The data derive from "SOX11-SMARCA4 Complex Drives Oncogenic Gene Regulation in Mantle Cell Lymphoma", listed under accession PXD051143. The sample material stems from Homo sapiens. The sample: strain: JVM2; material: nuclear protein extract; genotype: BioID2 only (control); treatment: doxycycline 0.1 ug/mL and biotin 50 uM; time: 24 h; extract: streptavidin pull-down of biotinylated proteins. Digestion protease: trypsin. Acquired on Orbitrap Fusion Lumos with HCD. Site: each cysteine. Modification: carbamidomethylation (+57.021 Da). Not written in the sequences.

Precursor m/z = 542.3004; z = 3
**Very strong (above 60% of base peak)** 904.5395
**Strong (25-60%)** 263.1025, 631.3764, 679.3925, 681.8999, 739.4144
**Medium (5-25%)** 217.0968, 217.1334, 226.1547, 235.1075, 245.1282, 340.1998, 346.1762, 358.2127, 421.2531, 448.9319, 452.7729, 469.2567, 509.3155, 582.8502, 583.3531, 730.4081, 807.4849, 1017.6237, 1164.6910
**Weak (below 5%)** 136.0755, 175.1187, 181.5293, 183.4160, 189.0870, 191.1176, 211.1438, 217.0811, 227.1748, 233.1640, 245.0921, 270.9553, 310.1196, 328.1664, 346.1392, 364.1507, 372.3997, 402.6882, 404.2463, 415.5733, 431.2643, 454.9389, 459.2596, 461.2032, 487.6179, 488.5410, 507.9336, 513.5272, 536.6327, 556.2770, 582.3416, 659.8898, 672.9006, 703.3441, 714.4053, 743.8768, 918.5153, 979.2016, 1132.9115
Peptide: FDTPFLPKPLFFR, probability 99%
Modified residues: none
Precursor mass error: -1.2 ppm
Share of listed intensity explained: 86%
Bond coverage: 11 of 12
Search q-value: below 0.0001
Protein: Ribosomal RNA processing protein 1 homolog B (RRP1B, Q14684)
Protein positions: 645-657
Precursor neutral mass: 1623.879 Da
Residues the ladder does not order: none
Annotated peaks:
mz,ion
175.1187,y1
189.0870,internal DT-CO
211.1438,internal LP
217.0811,internal DT
217.1334,internal PF-CO
226.1547,internal PK
235.1075,a2
245.0921,b2-H2O
245.1282,internal PF
263.1025,b2
328.1664,internal TPF-H2O
340.1998,y5 2+
346.1392,b3-H2O
346.1762,internal TPF
358.2127,internal PFL
364.1507,b3
404.2463,y6 2+
421.2531,y10 3+
452.7729,y7 2+
454.9389,y11 3+
459.2596,internal TPFL
461.2032,b4
469.2567,y3
509.3155,y8 2+
582.3416,y4
582.8502,y9 2+
583.3531,y9 2+ 13C
631.3764,y10 2+
672.9006,y11-H2O 2+
679.3925,y5
681.8999,y11 2+
703.3441,b6-H2O
730.4081,y12-H2O 2+
739.4144,y12 2+
807.4849,y6
904.5395,y7
1017.6237,y8
1164.6910,y9